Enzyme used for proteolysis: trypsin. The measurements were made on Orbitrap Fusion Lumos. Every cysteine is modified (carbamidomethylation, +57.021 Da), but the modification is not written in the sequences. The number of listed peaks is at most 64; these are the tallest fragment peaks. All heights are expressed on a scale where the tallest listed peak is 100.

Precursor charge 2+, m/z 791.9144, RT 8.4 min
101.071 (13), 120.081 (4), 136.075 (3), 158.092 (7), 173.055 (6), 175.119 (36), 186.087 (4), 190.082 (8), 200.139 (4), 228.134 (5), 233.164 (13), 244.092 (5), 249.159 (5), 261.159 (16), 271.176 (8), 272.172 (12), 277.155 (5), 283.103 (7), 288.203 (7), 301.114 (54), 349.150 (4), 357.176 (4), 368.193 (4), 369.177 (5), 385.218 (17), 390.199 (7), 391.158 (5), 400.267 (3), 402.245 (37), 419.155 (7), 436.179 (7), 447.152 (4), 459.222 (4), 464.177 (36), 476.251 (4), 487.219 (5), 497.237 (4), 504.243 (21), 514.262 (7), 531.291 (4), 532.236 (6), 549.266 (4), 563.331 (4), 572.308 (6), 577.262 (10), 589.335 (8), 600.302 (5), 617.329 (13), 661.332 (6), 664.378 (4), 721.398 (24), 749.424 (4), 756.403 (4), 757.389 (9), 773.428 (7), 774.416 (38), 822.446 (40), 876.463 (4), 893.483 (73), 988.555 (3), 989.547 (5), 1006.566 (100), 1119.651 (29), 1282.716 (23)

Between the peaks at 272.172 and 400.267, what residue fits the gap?
The difference is 128.095, which corresponds to lysine (K), residue mass 128.095.

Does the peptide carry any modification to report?
No reportable modification.

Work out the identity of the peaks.
175.119 is y1, 272.172 is y2, 400.267 is y3, 563.331 is y4, 664.378 is y5, 721.398 is y6, 822.446 is y7, 893.483 is y8, 1006.566 is y9, 1119.651 is y10, 1282.716 is y11, 173.055 is b2, 301.114 is b3, 464.177 is b4, 577.262 is b5, 158.092 is y1-NH3, 876.463 is y8-NH3, 988.555 is y9-H2O, 989.547 is y9-NH3, 283.103 is b3-H2O, 447.152 is b4-NH3, 549.266 is a5, 186.087 is internal GQ, 249.159 is internal YI-CO, 277.155 is internal YI, 349.150 is internal GQY, 101.071 is Q immonium, 136.075 is Y immonium

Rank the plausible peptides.
DGQYILATGTYKPR
Confidence: 99%

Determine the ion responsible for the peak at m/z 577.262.
Identity of m/z 577.262: b5 - the first 5 residues (DGQYI), charge 1+.

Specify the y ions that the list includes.
y1, y2, y3, y4, y5, y6, y7, y8, y9, y10 and y11.